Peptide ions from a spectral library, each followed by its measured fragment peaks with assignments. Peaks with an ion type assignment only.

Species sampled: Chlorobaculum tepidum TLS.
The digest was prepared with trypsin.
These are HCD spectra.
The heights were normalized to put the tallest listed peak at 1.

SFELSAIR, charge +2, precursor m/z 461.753
peak_mz:207.113; relInt:1.00; ion:a2
peak_mz:215.139; relInt:0.03; ion:internal EL-CO
peak_mz:225.124; relInt:0.01; ion:internal EL-H2O
peak_mz:235.108; relInt:0.22; ion:b2
peak_mz:243.134; relInt:0.01; ion:internal EL
peak_mz:249.124; relInt:0.04; ion:internal FE-CO
peak_mz:254.150; relInt:0.02; ion:internal LSA-H2O
peak_mz:271.177; relInt:0.04; ion:y2-NH3
peak_mz:272.161; relInt:0.02; ion:internal LSA
peak_mz:277.119; relInt:0.03; ion:internal FE
peak_mz:288.203; relInt:0.03; ion:y2
peak_mz:342.214; relInt:0.02; ion:y3-NH3
peak_mz:359.241; relInt:0.06; ion:y3
peak_mz:364.151; relInt:0.05; ion:b3
peak_mz:401.204; relInt:0.02; ion:internal ELSA
peak_mz:429.246; relInt:0.02; ion:y4-NH3
peak_mz:446.272; relInt:0.27; ion:y4
peak_mz:541.345; relInt:0.02; ion:y5-H2O
peak_mz:559.357; relInt:0.35; ion:y5
peak_mz:670.389; relInt:0.08; ion:y6-H2O
peak_mz:688.399; relInt:0.66; ion:y6
peak_mz:835.468; relInt:0.01; ion:y7
Confidence: secure

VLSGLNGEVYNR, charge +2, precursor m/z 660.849
peak_mz:185.165; relInt:0.50; ion:a2
peak_mz:201.123; relInt:0.05; ion:internal LS
peak_mz:213.160; relInt:0.20; ion:b2
peak_mz:228.135; relInt:0.02; ion:internal LN
peak_mz:240.134; relInt:0.06; ion:internal LSG-H2O
peak_mz:258.145; relInt:0.10; ion:internal LSG
peak_mz:272.136; relInt:0.03; ion:y2-NH3
peak_mz:286.140; relInt:0.02; ion:internal GEV
peak_mz:289.162; relInt:0.05; ion:y2
peak_mz:300.192; relInt:0.03; ion:b3
peak_mz:301.115; relInt:0.02; ion:internal NGE
peak_mz:329.219; relInt:0.02; ion:a4
peak_mz:339.203; relInt:0.04; ion:b4-H2O
peak_mz:357.214; relInt:0.05; ion:b4
peak_mz:369.178; relInt:0.02; ion:y6^2
peak_mz:371.229; relInt:0.02; ion:internal LSGL
peak_mz:372.188; relInt:0.02; ion:internal SGLN
peak_mz:400.182; relInt:0.02; ion:internal NGEV
peak_mz:435.200; relInt:0.03; ion:y3-NH3
peak_mz:452.226; relInt:0.14; ion:y3
peak_mz:452.286; relInt:0.01; ion:b5-H2O
peak_mz:545.768; relInt:0.02; ion:y10-H2O^2
peak_mz:551.294; relInt:0.19; ion:y4
peak_mz:680.337; relInt:0.07; ion:y5
peak_mz:737.358; relInt:0.32; ion:y6
peak_mz:833.386; relInt:0.02; ion:y7-H2O
peak_mz:834.374; relInt:0.11; ion:y7-NH3
peak_mz:851.400; relInt:0.58; ion:y7
peak_mz:947.459; relInt:0.02; ion:y8-NH3
peak_mz:964.484; relInt:0.10; ion:y8
peak_mz:1004.482; relInt:0.03; ion:y9-NH3
peak_mz:1021.506; relInt:0.28; ion:y9
peak_mz:1090.526; relInt:0.04; ion:y10-H2O
peak_mz:1091.513; relInt:0.09; ion:y10-NH3
peak_mz:1108.537; relInt:1.00; ion:y10
peak_mz:1204.596; relInt:0.02; ion:y11-NH3
peak_mz:1221.621; relInt:0.07; ion:y11
Confidence: secure

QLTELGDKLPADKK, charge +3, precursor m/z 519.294
peak_mz:187.144; relInt:0.04; ion:internal LT-CO
peak_mz:197.129; relInt:0.32; ion:internal LT-H2O
peak_mz:203.103; relInt:0.10; ion:internal TE-CO
peak_mz:213.087; relInt:0.08; ion:internal TE-H2O
peak_mz:214.155; relInt:0.20; ion:a2
peak_mz:215.139; relInt:0.05; ion:internal LT
peak_mz:224.140; relInt:0.11; ion:b2-H2O
peak_mz:225.124; relInt:0.09; ion:b2-NH3
peak_mz:231.098; relInt:0.22; ion:internal TE
peak_mz:244.130; relInt:0.15; ion:internal DK
peak_mz:257.198; relInt:0.07; ion:y2-H2O
peak_mz:275.208; relInt:0.43; ion:y2
peak_mz:279.666; relInt:0.19; ion:y5^2
peak_mz:284.125; relInt:0.19; ion:internal PAD
peak_mz:301.151; relInt:0.06; ion:internal GDK
peak_mz:326.171; relInt:0.17; ion:b3-NH3
peak_mz:390.236; relInt:0.08; ion:y3
peak_mz:412.220; relInt:0.23; ion:internal PADK
peak_mz:414.235; relInt:0.15; ion:internal LGDK
peak_mz:454.230; relInt:0.12; ion:b4-H2O
peak_mz:455.214; relInt:0.11; ion:b4-NH3
peak_mz:461.272; relInt:0.10; ion:y4
peak_mz:486.280; relInt:0.14; ion:y9^2
peak_mz:490.775; relInt:0.09; ion:b9-H2O^2
peak_mz:513.292; relInt:0.19; ion:precursor-H2O^3
peak_mz:540.314; relInt:0.12; ion:y5-H2O
peak_mz:542.823; relInt:0.23; ion:y10^2
peak_mz:558.325; relInt:1.00; ion:y5
peak_mz:567.314; relInt:0.10; ion:b5-H2O
peak_mz:568.300; relInt:0.04; ion:b5-NH3
peak_mz:598.338; relInt:0.08; ion:y11-H2O^2
peak_mz:607.343; relInt:0.07; ion:y11^2
peak_mz:624.335; relInt:0.05; ion:b6-H2O
peak_mz:632.333; relInt:0.08; ion:b12-H2O^2
peak_mz:657.867; relInt:0.25; ion:y12^2
peak_mz:671.409; relInt:0.17; ion:y6
peak_mz:714.407; relInt:0.05; ion:y13^2
peak_mz:739.364; relInt:0.19; ion:b7-H2O
peak_mz:799.504; relInt:0.05; ion:y7
peak_mz:867.457; relInt:0.10; ion:b8-H2O
peak_mz:971.552; relInt:0.10; ion:y9
peak_mz:1084.632; relInt:0.05; ion:y10
Confidence: secure

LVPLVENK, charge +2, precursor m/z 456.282
peak_mz:183.149; relInt:0.43; ion:internal PL-CO
peak_mz:185.165; relInt:1.00; ion:a2
peak_mz:197.128; relInt:0.02; ion:internal VP
peak_mz:201.123; relInt:0.03; ion:internal VE-CO
peak_mz:211.144; relInt:0.38; ion:internal PL
peak_mz:213.160; relInt:0.30; ion:b2
peak_mz:229.118; relInt:0.05; ion:internal VE
peak_mz:243.146; relInt:0.03; ion:y2-H2O
peak_mz:244.130; relInt:0.07; ion:y2-NH3
peak_mz:261.156; relInt:0.31; ion:y2
peak_mz:310.213; relInt:0.16; ion:b3
peak_mz:343.160; relInt:0.03; ion:internal VEN
peak_mz:350.206; relInt:0.75; ion:y6^2
peak_mz:372.188; relInt:0.15; ion:y3-H2O
peak_mz:390.199; relInt:0.18; ion:y3
peak_mz:439.255; relInt:0.14; ion:internal PLVE
peak_mz:472.242; relInt:0.03; ion:y4-NH3
peak_mz:489.267; relInt:0.54; ion:y4
peak_mz:553.300; relInt:0.05; ion:internal PLVEN
peak_mz:602.350; relInt:0.38; ion:y5
peak_mz:681.399; relInt:0.03; ion:y6-H2O
peak_mz:682.377; relInt:0.05; ion:y6-NH3
peak_mz:699.403; relInt:0.67; ion:y6
Confidence: secure

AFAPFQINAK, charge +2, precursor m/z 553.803
peak_mz:191.118; relInt:0.96; ion:a2
peak_mz:200.140; relInt:0.01; ion:y2-H2O
peak_mz:214.154; relInt:0.01; ion:internal QI-CO
peak_mz:217.134; relInt:0.23; ion:internal PF-CO
peak_mz:218.150; relInt:0.06; ion:y2
peak_mz:219.113; relInt:1.00; ion:b2
peak_mz:228.134; relInt:0.02; ion:internal IN
peak_mz:242.150; relInt:0.02; ion:internal QI
peak_mz:245.129; relInt:0.16; ion:internal PF
peak_mz:276.135; relInt:0.07; ion:internal FQ
peak_mz:290.150; relInt:0.13; ion:b3
peak_mz:299.173; relInt:0.02; ion:internal INA
peak_mz:315.167; relInt:0.04; ion:y3-NH3
peak_mz:316.166; relInt:0.02; ion:internal FAP
peak_mz:332.193; relInt:0.20; ion:y3
peak_mz:360.706; relInt:0.04; ion:y6^2
peak_mz:373.188; relInt:0.34; ion:internal PFQ
peak_mz:400.720; relInt:0.04; ion:y7-NH3^2
peak_mz:409.233; relInt:0.85; ion:y7^2
peak_mz:427.231; relInt:0.02; ion:internal QINA
peak_mz:428.251; relInt:0.02; ion:y4-NH3
peak_mz:444.224; relInt:0.06; ion:internal APFQ
peak_mz:444.751; relInt:0.11; ion:y8^2
peak_mz:445.277; relInt:0.22; ion:y4
peak_mz:486.272; relInt:0.09; ion:internal PFQI
peak_mz:556.310; relInt:0.08; ion:y5-NH3
peak_mz:573.336; relInt:0.31; ion:y5
peak_mz:600.316; relInt:0.05; ion:internal PFQIN
peak_mz:671.352; relInt:0.12; ion:internal PFQINA
peak_mz:720.404; relInt:0.52; ion:y6
peak_mz:800.432; relInt:0.07; ion:y7-NH3
peak_mz:817.457; relInt:0.94; ion:y7
peak_mz:871.465; relInt:0.02; ion:y8-NH3
peak_mz:888.494; relInt:0.32; ion:y8
Confidence: secure

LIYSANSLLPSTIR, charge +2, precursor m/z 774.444
peak_mz:183.113; relInt:0.04; ion:internal SL-H2O
peak_mz:199.180; relInt:0.57; ion:a2
peak_mz:201.123; relInt:0.05; ion:internal SL
peak_mz:211.144; relInt:0.04; ion:internal LP
peak_mz:215.139; relInt:0.04; ion:internal TI
peak_mz:223.108; relInt:0.08; ion:internal YS-CO
peak_mz:227.175; relInt:0.40; ion:b2
peak_mz:233.092; relInt:0.06; ion:internal YS-H2O
peak_mz:251.103; relInt:0.08; ion:internal YS
peak_mz:288.203; relInt:0.07; ion:y2
peak_mz:556.311; relInt:0.11; ion:y5-NH3
peak_mz:573.336; relInt:1.00; ion:y5
peak_mz:686.420; relInt:0.34; ion:y6
peak_mz:799.505; relInt:0.29; ion:y7
peak_mz:886.535; relInt:0.31; ion:y8
peak_mz:1000.579; relInt:0.57; ion:y9
peak_mz:1071.616; relInt:0.35; ion:y10
peak_mz:1141.627; relInt:0.09; ion:b11-H2O
peak_mz:1158.648; relInt:0.46; ion:y11
peak_mz:1304.676; relInt:0.08; ion:y12-NH3
peak_mz:1321.710; relInt:0.42; ion:y12
Confidence: secure